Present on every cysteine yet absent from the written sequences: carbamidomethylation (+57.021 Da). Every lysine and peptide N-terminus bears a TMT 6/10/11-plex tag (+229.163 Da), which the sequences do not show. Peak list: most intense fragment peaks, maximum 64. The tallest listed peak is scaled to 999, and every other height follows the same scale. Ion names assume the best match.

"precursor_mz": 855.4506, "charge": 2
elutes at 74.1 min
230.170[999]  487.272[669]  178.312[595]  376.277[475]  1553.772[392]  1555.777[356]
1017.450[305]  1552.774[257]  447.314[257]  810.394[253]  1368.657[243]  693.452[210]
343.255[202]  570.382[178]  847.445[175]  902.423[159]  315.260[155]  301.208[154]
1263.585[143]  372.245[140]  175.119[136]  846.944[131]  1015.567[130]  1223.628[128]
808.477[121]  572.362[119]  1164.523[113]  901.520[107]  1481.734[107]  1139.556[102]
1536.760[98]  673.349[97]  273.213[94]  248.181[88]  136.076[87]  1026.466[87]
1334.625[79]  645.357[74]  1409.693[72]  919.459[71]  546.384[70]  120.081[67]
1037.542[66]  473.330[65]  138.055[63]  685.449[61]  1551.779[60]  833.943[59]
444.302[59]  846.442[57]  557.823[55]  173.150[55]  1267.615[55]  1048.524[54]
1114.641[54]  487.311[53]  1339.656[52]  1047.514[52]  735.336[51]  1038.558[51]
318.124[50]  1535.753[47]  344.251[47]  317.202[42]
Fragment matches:
mz,ion
376.28,y1+ +K
447.31,y2+ +A
546.38,y3+ +V
693.45,y4+ +F
808.48,y5+ +D
1037.54,y7+ +ND
1223.63,y8+ +W
1409.69,y10+ +AN(+0.98)
301.21,b1+ +A
372.25,b2+ +A
487.27,b3+ +N(+0.98)
673.35,b4+ +W
902.42,b6+ +ND
1017.45,b7+ +D
1164.52,b8+ +F
1263.59,b9+ +V
1334.63,b10+ +A
273.21,a1+
344.25,a2+
645.36,a4+
846.44,prec-H2O++
846.94,prec-NH3++
120.08,immonium F
230.17,intact tag
847.45,prec-NH3++ isotope
ID: AAN(+0.98)WNDDFVAK
Probability correct: 0.99
PTMs: deamidation on N3
Elemental formula: C72[13C]8H118N16[15N]2O23
Monoisotopic mass: 1708.8826 Da
Precursor error: +2.3 ppm
Share of listed intensity explained: 51%
Cleavages seen: 9 of 10
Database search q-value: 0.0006

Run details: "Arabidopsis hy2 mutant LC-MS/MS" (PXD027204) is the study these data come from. Species sampled: Arabidopsis thaliana. The study asks how the phytochromobilin synthase gene HY2 takes part in the salt stress response of Arabidopsis. Seedlings of wild type (Col-4) and the hy2 mutant were treated with 200 mM NaCl or water (mock) for 5 h. Proteins were compared by TMT6-labelled quantitative proteomics with peptide pre-fractionation. Sample conditions: strain: Col-4; material: seedlings; genotype: wild type; medium: half-strength Murashige and Skoog, 1% sucrose, agar; fraction: 5. For digestion, trypsin was used. The measurements used Orbitrap Fusion Lumos as the mass spectrometer and HCD for fragmentation.